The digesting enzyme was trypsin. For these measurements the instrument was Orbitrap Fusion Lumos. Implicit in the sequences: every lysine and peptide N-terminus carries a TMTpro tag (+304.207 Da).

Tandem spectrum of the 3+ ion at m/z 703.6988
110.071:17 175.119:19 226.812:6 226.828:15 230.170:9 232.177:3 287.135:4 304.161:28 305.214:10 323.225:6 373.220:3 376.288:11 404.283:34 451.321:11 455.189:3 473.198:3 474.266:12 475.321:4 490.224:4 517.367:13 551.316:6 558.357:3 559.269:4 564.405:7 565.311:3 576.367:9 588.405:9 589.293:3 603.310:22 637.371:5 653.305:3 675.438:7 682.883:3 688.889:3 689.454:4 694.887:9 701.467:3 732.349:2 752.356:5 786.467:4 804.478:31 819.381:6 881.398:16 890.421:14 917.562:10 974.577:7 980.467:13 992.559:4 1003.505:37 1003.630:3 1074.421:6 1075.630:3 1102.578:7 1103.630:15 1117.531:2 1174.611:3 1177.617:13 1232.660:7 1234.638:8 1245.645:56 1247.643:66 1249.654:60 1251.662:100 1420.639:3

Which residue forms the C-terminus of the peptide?
R, arginine.

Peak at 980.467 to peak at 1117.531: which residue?
The difference is 137.064, which corresponds to histidine (H), residue mass 137.059.

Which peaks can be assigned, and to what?
804.478 = b5, 175.119 = y1, 110.071 = imm. H, 881.398 = y7, 980.467 = y8, 474.266 = y4, 305.214 = whole tag, 576.367 = b3, 752.356 = y6, 992.559 = b7, 559.269 = y9++, 786.467 = b5-H2O, 689.454 = b4, 475.321 = b2, 1420.639 = y12, 589.293 = y5, 565.311 = b8++, 558.357 = b3-H2O, 653.305 = y11++, 373.220 = y3, 1117.531 = y9

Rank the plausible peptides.
* GITIN(+0.98)TSHVEYDTPTR [99%]

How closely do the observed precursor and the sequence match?
Compared with the calculated m/z (703.6976), the error amounts to +1.7 ppm.